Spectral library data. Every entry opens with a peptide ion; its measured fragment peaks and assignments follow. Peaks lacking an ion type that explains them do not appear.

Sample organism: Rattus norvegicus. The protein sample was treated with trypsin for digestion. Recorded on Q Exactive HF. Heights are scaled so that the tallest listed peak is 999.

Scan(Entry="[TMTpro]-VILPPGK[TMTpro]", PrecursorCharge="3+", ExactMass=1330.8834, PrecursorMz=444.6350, peaks=[(155.081, 13, "int. PG"), (305.214, 89, "cleaved tag"), (351.727, 98, "y4(2+)"), (376.288, 136, "a1"), (404.283, 573, "b1"), (451.320, 123, "y1"), (489.372, 56, "a2"), (508.341, 339, "y2"), (517.366, 799, "b2"), (602.456, 61, "a3"), (605.394, 999, "y3"), (630.450, 185, "b3"), (702.446, 34, "y4")])
Match confidence: 0.99

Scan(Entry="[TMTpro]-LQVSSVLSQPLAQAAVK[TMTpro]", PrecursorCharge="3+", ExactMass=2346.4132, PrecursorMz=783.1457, peaks=[(159.113, 24, "int. VS-28"), (169.097, 16, "int. VS-18"), (172.108, 18, "int. AQ-28"), (183.113, 21, "int. LS-18"), (183.149, 312, "int. PL-28"), (185.128, 13, "int. LA"), (185.165, 14, "int. VL-28"), (187.108, 18, "int. VS"), (200.103, 103, "int. AQ"), (201.123, 43, "int. LS"), (211.144, 265, "int. PL"), (213.159, 14, "int. VL"), (216.098, 66, "int. SQ"), (226.119, 19, "int. QP"), (271.140, 101, "int. AQA"), (282.181, 270, "int. PLA"), (305.214, 75, "cleaved tag"), (311.171, 33, "int. LSQ-18"), (313.186, 24, "int. LAQ"), (329.182, 41, "int. LSQ"), (339.203, 47, "int. QPL"), (342.177, 28, "int. AQAA"), (390.304, 30, "a1"), (410.240, 262, "int. QPLA"), (418.299, 180, "b1"), (426.235, 16, "int. LSQP"), (451.320, 999, "y1"), (481.277, 119, "int. PLAQA"), (518.363, 22, "a2"), (546.357, 489, "b2"), (550.389, 729, "y2"), (552.314, 75, "int. PLAQAA"), (617.431, 35, "a3"), (621.426, 777, "y3"), (645.426, 332, "b3"), (692.463, 599, "y4"), (714.447, 169, "b4-18"), (732.458, 290, "b4"), (791.495, 33, "a5"), (801.480, 859, "b5-18"), (819.493, 376, "b5"), (874.535, 16, "y6-17"), (890.563, 38, "a6"), (891.560, 258, "y6"), (900.548, 760, "b6-18"), (918.558, 658, "b6"), (1004.644, 55, "y7"), (1013.627, 21, "b7-18"), (1031.642, 483, "b7"), (1084.674, 42, "y8-17"), (1090.682, 15, "a8"), (1101.693, 361, "y8"), (1118.676, 250, "b8"), (1212.729, 13, "y9-17"), (1218.738, 25, "a9"), (1228.722, 215, "b9-18"), (1246.733, 193, "b9"), (1343.787, 122, "b10"), (1456.871, 20, "b11")])
Match confidence: 0.99